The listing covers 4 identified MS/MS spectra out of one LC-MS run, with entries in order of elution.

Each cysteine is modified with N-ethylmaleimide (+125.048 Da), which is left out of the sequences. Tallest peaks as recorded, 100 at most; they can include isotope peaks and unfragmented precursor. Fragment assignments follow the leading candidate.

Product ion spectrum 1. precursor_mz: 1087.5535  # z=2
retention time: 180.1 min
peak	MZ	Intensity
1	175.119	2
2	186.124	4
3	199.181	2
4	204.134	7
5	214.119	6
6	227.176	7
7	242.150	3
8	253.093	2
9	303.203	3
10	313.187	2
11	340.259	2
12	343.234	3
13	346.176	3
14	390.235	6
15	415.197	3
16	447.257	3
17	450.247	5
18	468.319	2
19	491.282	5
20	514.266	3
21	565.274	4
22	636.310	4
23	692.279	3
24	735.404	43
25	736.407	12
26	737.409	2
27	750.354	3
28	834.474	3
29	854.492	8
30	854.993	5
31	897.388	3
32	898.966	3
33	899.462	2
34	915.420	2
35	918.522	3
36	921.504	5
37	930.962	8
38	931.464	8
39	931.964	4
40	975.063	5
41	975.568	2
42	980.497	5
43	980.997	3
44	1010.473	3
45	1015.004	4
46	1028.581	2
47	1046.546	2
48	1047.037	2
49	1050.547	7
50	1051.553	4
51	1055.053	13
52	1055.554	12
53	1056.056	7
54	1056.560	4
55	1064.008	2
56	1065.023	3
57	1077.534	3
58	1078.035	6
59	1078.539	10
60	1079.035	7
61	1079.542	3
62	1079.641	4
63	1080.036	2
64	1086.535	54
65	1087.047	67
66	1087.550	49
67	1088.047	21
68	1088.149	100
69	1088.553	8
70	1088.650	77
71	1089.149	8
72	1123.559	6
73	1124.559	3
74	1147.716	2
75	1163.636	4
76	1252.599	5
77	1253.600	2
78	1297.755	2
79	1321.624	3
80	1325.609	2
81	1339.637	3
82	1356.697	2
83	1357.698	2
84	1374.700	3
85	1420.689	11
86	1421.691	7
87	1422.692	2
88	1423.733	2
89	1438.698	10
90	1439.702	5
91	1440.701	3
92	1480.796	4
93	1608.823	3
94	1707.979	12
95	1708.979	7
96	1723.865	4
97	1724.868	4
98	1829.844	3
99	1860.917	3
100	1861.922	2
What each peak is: 1087.047 is precursor^2+ | 1087.550 is precursor^2+ 13C | 735.404 is y7 | 1088.047 is precursor^2+ 13C2 | 1055.053 is precursor-CH4SO^2+ | 736.407 is y7 13C | 1055.554 is precursor-CH4SO^2+ 13C | 1420.689 is b13-H2O | 1078.539 is precursor-NH3^2+ | 1438.698 is b13 | 1088.553 is precursor^2+ 13C3 | 931.464 is y17^2+ 13C | 930.962 is y17^2+ | 1421.691 is b13-H2O 13C | 227.176 is int(LI) | 1050.547 is y10 | 1079.035 is precursor-NH3^2+ 13C | 204.134 is y2 | 1056.056 is precursor-CH4SO^2+ 13C2 | 214.119 is b2 | 1123.559 is b10 | 390.235 is y4 | 921.504 is y9 | 1439.702 is b13 13C | 450.247 is b4 | 491.282 is y5 | 980.497 is y18^2+ | 1252.599 is b11 | 565.274 is b5 | 1051.553 is y10 13C | 1723.865 is y16 | 931.964 is y17^2+ 13C2 | 186.124 is a2 | 636.310 is b6 | 1724.868 is y16 13C | 1056.560 is precursor-CH4SO^2+ 13C3 | 1163.636 is y11 | 346.176 is int(PFT) | 897.388 is b8 | 1374.700 is b13-CH4SO | 1010.473 is b9 | 303.203 is y3 | 1608.823 is y15 | 980.997 is y18^2+ 13C | 1079.542 is precursor-NH3^2+ 13C2 | 1860.917 is y17 | 1124.559 is b10 13C | 1339.637 is b12 | 750.354 is b7 | 1440.701 is b13 13C2 | 1321.624 is b12-H2O | 834.474 is y8 | 898.966 is y17-CH4SO^2+ | 737.409 is y7 13C2 | 313.187 is b3 | 253.093 is int(HD) | 1253.600 is b11 13C | 1422.692 is b13-H2O 13C2 | 199.181 is int(LI-CO) | 1861.922 is y17 13C | 1080.036 is precursor-NH3^2+ 13C3 | 899.462 is y17-CH4SO^2+ 13C
Candidates:
* NVVHDANM(+15.99)LIESVPFTSVGK isolated at M+1 (99%)
Order not shown by the fragments: N1-V2, P14-F15, G19-K20

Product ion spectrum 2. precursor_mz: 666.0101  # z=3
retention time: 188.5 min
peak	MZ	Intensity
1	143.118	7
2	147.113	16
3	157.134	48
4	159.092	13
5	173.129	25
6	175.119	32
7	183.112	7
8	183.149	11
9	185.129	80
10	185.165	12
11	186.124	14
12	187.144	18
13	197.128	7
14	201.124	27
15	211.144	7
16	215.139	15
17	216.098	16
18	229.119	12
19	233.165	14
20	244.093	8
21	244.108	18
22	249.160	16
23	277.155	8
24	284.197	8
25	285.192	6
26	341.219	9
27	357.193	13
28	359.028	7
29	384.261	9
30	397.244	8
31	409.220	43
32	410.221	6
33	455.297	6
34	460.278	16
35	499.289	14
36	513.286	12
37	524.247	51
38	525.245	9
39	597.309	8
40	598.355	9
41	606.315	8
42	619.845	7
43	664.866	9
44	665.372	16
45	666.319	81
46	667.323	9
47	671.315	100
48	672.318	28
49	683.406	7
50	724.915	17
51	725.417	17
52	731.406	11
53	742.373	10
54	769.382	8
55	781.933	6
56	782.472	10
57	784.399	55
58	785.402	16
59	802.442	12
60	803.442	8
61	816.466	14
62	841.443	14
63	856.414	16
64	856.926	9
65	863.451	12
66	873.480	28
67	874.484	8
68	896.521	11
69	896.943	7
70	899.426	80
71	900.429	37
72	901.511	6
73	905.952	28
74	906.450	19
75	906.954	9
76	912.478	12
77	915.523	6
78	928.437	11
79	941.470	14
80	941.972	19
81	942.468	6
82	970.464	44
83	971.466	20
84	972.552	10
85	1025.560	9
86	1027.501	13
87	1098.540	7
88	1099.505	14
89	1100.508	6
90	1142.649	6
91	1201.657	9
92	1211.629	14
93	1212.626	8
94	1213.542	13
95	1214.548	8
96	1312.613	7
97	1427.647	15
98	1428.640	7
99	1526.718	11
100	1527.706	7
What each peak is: 671.315 is y5 | 899.426 is y7 | 185.129 is b2 | 784.399 is y6 | 524.247 is y4 | 157.134 is a2 | 970.464 is y8 | 409.220 is y3 | 900.429 is y7 13C | 175.119 is y1 | 905.952 is y16^2+ | 672.318 is y5 13C | 201.124 is int(DL-CO) | 971.466 is y8 13C | 941.972 is y17^2+ 13C | 906.450 is y16^2+ 13C | 785.402 is y6 13C | 216.098 is int(NE-CO) | 856.414 is y15^2+ | 1427.647 is y12 | 1211.629 is b12 | 1099.505 is y9 | 186.124 is int(GK) | 941.470 is y17^2+ | 1213.542 is y10 | 229.119 is int(DL) | 513.286 is b10^2+ | 1526.718 is y13 | 896.521 is b9 | 782.472 is b8 | 384.261 is int(VGKV) | 341.219 is b4 | 1025.560 is b10 | 906.954 is y16^2+ 13C2 | 525.245 is y4 13C | 284.197 is b3 | 597.309 is b12-H2O^2+ | 1212.626 is b12 13C | 1214.548 is y10 13C | 606.315 is b12^2+ | 244.093 is int(NE) | 1312.613 is y11 | 1428.640 is y12 13C | 896.943 is y16-H2O^2+ | 683.406 is b7 | 285.192 is int(VGK) | 942.468 is y17^2+ 13C2 | 410.221 is y3 13C | 1100.508 is y9 13C
Candidates:
* IAVGKVDVNEADLFDSFR isolated at M+1 (99%)
Order not shown by the fragments: S16-F17

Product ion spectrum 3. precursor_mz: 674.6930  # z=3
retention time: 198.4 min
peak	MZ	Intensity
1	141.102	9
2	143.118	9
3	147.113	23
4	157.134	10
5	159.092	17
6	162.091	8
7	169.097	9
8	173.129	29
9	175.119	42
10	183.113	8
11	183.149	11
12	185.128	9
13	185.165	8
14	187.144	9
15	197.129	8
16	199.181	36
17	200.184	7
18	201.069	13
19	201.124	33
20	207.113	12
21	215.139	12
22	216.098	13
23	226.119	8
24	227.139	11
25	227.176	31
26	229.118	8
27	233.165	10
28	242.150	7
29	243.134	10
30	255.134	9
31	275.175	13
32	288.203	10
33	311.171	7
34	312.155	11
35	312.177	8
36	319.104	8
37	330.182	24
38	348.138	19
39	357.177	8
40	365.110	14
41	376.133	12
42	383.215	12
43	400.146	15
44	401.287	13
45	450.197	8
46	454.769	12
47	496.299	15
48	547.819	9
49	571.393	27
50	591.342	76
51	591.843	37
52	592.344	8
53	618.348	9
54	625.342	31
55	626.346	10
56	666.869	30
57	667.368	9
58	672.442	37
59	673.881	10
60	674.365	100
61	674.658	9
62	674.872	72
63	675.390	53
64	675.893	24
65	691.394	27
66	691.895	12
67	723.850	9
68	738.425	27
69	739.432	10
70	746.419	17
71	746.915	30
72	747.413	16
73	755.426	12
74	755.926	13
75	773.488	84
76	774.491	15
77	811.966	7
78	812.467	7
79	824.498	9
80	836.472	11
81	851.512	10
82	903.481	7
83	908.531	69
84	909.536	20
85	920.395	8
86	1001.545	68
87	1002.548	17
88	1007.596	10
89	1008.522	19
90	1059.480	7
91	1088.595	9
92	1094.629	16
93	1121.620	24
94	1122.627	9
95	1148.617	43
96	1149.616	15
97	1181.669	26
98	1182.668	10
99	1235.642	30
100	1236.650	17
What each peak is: 908.531 is y8 | 175.119 is y1 | 625.342 is y5 | 746.915 is y14-NH3^2+ | 691.394 is y13^2+ | 738.425 is y6 | 1181.669 is y11 | 909.536 is y8 13C | 746.419 is y14-H2O^2+ | 1094.629 is y10 | 747.413 is y14-NH3^2+ 13C | 400.146 is b3 | 496.299 is y4 | 755.926 is y14^2+ 13C | 691.895 is y13^2+ 13C | 755.426 is y14^2+ | 383.215 is y3 | 454.769 is y8^2+ | 626.346 is y5 13C | 851.512 is y7 | 1007.596 is y9 | 1182.668 is y11 13C | 739.432 is y6 13C | 547.819 is y10^2+ | 312.177 is y2 | 357.177 is int(DIQ) | 811.966 is y15^2+ | 812.467 is y15^2+ 13C
Candidates:
* (+42.01)-QNDIQSLSSVGLLELAHR (90%)
Order not shown by the fragments: Q1-D3, S6-L7

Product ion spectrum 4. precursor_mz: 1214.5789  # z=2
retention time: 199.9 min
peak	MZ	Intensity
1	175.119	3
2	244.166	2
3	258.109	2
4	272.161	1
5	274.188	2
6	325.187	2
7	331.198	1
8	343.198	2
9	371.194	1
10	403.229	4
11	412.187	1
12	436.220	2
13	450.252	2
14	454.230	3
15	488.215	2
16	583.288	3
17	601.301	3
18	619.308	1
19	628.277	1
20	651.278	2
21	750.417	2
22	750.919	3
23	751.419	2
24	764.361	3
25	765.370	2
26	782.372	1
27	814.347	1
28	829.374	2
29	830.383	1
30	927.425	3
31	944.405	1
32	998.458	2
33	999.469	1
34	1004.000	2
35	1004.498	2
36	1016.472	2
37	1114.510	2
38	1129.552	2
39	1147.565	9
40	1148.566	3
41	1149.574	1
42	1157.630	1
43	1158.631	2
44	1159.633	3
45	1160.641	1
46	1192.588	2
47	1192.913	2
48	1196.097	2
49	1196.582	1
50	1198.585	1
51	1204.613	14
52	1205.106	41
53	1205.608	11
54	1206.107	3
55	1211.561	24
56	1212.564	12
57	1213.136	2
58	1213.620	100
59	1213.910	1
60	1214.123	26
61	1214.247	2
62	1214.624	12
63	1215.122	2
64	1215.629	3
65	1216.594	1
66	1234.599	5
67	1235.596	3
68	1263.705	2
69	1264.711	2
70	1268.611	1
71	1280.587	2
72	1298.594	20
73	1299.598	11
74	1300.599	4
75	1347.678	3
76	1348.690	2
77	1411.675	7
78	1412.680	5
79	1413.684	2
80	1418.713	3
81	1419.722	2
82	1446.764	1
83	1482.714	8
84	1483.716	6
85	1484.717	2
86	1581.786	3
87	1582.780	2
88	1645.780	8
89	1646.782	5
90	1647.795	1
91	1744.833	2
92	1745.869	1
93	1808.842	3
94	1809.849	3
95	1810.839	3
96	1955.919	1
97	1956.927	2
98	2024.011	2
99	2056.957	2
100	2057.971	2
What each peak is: 1211.561 is y11 | 1298.594 is y12 | 1212.564 is y11 13C | 1299.598 is y12 13C | 1147.565 is y11-CH4SO | 1482.714 is y14 | 1645.780 is y15 | 1411.675 is y13 | 1483.716 is y14 13C | 1412.680 is y13 13C | 1646.782 is y15 13C | 1234.599 is y12-CH4SO | 1300.599 is y12 13C2 | 1235.596 is y12-CH4SO 13C | 1148.566 is y11-CH4SO 13C | 601.301 is b6-H2O | 1809.849 is y16 13C | 1418.713 is y14-CH4SO | 1808.842 is y16 | 764.361 is b7-H2O | 1347.678 is y13-CH4SO | 927.425 is b8-H2O | 1581.786 is y15-CH4SO | 454.230 is b5-H2O | 1810.839 is y16 13C2 | 258.109 is b3 | 1016.472 is b9 | 1129.552 is b10 | 829.374 is y7 | 1744.833 is y16-CH4SO | 1114.510 is y10 | 1582.780 is y15-CH4SO 13C | 998.458 is b9-H2O | 244.166 is y2 | 2056.957 is y18 | 1484.717 is y14 13C2 | 343.198 is a4 | 1280.587 is y12-H2O | 1419.722 is y14-CH4SO 13C | 1956.927 is y17 13C | 1413.684 is y13 13C2 | 765.370 is b7-H2O 13C | 1348.690 is y13-CH4SO 13C | 2057.971 is y18 13C | 1647.795 is y15 13C2 | 999.469 is b9-H2O 13C | 619.308 is b6 | 782.372 is b7 | 1955.919 is y17 | 1149.574 is y11-CH4SO 13C2 | 272.161 is int(GIT) | 1216.594 is b11 | 371.194 is b4 | 412.187 is int(TFY) | 1198.585 is b11-H2O | 944.405 is y8 | 830.383 is y7 13C | 331.198 is y3
Candidates:
* EAGITFYYALSPGLDM(+15.99)TYSSPK isolated at M+1 (99%)
Order not shown by the fragments: E1-G3, G13-L14, M16-S19, P21-K22

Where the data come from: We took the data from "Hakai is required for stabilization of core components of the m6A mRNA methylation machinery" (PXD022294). The biological material was derived from Drosophila melanogaster. Conditions of this sample: strain: S2R+; material: cells; genotype: control knockdown (lacZ dsRNA). Proteins were digested with trypsin. The instrument was Q Exactive Plus, and the fragmentation method was HCD.